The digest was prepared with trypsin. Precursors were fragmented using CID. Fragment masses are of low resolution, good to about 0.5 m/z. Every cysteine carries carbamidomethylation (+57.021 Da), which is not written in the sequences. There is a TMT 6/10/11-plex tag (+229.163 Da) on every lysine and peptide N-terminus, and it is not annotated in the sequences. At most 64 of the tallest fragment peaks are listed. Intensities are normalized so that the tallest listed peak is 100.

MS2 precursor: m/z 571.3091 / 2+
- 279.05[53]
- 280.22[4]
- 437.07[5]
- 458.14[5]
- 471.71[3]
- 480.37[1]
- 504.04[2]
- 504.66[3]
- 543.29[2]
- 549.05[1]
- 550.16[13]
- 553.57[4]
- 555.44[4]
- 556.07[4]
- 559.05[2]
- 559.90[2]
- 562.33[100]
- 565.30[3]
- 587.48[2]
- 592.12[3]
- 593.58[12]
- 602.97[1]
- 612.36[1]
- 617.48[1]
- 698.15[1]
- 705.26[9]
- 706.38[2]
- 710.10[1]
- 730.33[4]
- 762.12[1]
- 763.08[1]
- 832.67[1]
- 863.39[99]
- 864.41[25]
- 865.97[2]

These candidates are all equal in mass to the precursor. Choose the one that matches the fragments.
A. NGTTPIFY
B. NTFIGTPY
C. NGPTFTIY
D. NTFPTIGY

Answer: B
Matches among the b and y ions: 1 for A, 7 for B, 1 for C and 2 for D.

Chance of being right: 0.85
Fragment matches: 279.05 [y2], 437.07 [y4], 550.16 [y5], 562.33 [precursor-H2O++], 592.12 [b3], 705.26 [b4], 706.38 [b4 isotope], 863.39 [b6], 864.41 [b6 isotope]